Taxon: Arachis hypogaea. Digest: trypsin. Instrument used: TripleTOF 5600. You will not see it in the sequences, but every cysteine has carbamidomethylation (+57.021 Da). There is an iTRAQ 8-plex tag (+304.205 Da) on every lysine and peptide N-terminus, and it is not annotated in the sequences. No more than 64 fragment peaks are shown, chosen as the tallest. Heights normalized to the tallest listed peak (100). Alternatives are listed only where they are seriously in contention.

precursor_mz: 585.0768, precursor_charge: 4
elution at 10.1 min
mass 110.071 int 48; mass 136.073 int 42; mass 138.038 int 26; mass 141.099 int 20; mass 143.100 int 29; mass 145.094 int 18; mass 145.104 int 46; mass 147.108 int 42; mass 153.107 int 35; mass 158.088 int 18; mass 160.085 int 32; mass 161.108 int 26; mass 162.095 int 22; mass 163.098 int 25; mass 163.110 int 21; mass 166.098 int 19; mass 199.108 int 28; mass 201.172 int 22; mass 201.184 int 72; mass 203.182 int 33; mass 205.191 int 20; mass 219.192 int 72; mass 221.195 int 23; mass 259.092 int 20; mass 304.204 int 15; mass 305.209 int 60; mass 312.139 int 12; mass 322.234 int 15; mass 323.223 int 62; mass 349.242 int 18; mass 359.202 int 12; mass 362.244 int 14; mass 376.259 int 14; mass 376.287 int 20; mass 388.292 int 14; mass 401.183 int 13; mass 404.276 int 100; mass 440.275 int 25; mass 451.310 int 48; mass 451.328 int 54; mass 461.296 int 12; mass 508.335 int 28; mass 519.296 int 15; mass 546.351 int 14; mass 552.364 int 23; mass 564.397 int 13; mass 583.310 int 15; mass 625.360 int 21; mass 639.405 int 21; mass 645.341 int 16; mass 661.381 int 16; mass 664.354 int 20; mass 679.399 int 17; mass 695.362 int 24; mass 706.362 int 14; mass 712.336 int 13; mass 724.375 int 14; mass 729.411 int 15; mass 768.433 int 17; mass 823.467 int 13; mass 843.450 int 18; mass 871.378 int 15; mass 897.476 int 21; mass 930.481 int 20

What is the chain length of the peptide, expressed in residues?
A total of 13 residues.

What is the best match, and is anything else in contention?
1. VPESGSFKEESTK	strong, 90%

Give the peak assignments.
b1 (404.276), cleaved tag (305.209), y1 (451.310), y2 (552.364), y3 (639.405), y5 (897.476), a1 (376.287), b6-18 (843.450), y4 (768.433), y12(3+) (645.341)

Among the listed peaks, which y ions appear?
y1, y2, y3, y4, y5 and y12.

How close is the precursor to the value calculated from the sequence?
Against the calculated m/z of 585.0821, the error is -9.0 ppm.

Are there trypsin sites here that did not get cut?
The count is 1, after K8.

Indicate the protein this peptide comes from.
Patellin-3 (Ahy_B08g089136, A0A444XWS8), residues 82 to 94 (other genes whose proteins hold it: 1).